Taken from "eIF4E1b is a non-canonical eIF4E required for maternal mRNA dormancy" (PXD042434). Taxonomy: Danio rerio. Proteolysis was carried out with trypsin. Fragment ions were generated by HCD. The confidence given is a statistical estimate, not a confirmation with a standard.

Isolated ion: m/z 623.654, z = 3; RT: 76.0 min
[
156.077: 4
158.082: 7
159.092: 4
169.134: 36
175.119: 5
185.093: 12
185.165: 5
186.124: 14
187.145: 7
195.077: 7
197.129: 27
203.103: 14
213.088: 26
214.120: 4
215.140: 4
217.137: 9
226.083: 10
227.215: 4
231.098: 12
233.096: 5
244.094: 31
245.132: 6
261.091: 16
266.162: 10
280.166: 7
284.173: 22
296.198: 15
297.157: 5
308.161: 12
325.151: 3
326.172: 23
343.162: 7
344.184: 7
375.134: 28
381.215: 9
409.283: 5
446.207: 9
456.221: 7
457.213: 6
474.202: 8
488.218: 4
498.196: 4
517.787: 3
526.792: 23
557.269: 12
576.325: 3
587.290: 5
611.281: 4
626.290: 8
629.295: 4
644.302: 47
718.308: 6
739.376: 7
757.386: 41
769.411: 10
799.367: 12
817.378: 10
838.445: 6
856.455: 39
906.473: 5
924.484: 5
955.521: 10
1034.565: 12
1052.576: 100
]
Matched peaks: 169.134 is int(VP-CO), 186.124 is int(NV-CO), 187.145 is int(TL-CO), 197.129 is int(VP), 203.103 is a2, 213.088 is b2-H2O, 214.120 is int(NV), 215.140 is int(TL), 217.137 is int(LM-CO), 226.083 is int(EN-H2O), 231.098 is b2, 233.096 is int(ME-CO), 244.094 is int(EN), 245.132 is int(LM), 261.091 is int(ME), 266.162 is y2-H2O, 284.173 is y2, 296.198 is int(VPV), 325.151 is int(ENV-H2O), 326.172 is b3-H2O, 343.162 is int(ENV), 344.184 is b3, 375.134 is int(MEN), 409.283 is int(PVVL), 456.221 is y4, 457.213 is b4-H2O, 474.202 is int(MENV), 488.218 is int(LMEN), 517.787 is y10-H2O++, 526.792 is y10++, 557.269 is y5, 576.325 is y11++, 626.290 is y6-H2O, 644.302 is y6, 718.308 is b6, 739.376 is y7-H2O, 757.386 is y7, 799.367 is b7-H2O, 817.378 is b7, 838.445 is y8-H2O, 856.455 is y8, 955.521 is y9, 1034.565 is y10-H2O, 1052.576 is y10
Peptide candidates:
- ETLMENVPVVLSTGDHK - 0.99
PTMs: none
Chemical formula: C80H133N21O28S
Explained intensity: 85%
Bond coverage: 11 of 16
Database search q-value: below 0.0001
Organism: Danio rerio
Stretches of unproven order: E1-T2, M4-N6, G14-D15, H16-K17